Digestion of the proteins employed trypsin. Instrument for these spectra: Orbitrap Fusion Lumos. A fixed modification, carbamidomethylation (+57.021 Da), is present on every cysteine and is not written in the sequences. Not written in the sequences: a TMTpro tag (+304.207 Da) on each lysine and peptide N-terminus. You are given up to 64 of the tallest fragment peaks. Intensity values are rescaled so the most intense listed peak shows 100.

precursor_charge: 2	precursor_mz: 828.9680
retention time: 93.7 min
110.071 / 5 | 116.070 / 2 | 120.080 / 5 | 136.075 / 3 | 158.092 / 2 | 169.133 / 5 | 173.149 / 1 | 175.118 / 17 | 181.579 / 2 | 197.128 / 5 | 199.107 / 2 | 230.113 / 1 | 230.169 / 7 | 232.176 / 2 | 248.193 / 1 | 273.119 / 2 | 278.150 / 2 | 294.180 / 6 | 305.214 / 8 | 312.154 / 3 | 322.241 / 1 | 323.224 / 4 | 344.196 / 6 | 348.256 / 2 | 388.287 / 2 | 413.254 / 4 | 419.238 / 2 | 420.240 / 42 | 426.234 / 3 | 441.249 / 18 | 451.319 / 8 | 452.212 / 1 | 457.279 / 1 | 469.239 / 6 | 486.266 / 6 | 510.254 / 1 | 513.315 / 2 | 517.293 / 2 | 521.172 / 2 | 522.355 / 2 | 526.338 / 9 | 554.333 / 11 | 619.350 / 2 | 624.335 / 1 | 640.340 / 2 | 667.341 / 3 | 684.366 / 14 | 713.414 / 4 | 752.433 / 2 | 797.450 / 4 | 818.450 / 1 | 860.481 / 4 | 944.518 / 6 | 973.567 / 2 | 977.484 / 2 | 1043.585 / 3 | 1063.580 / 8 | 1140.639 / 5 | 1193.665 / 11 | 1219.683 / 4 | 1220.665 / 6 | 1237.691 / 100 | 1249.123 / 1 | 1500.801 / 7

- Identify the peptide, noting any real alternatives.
  DPPVFIPTPVDR 99%

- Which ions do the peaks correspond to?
  y11: 1237.691
b1: 420.240
internal PPVF: 441.249
y1: 175.118
y6: 684.366
internal PPVFI: 554.333
cleaved tag: 305.214
y4-NH3: 469.239
internal PVF: 344.196
y11-NH3: 1220.665
y4: 486.266
y8: 944.518
internal PPV: 294.180
internal PV: 197.128
internal PV-CO: 169.133
F immonium: 120.080
y10: 1140.639
b5: 860.481
y11-H2O: 1219.683
y7: 797.450
b4: 713.414
y9: 1043.585
internal PVD: 312.154
y6-NH3: 667.341
b2: 517.293
y2-NH3: 273.119
y11²⁺: 619.350
y1-NH3: 158.092
b6: 973.567
internal PT: 199.107
internal PTPVD: 510.254
internal PVFI: 457.279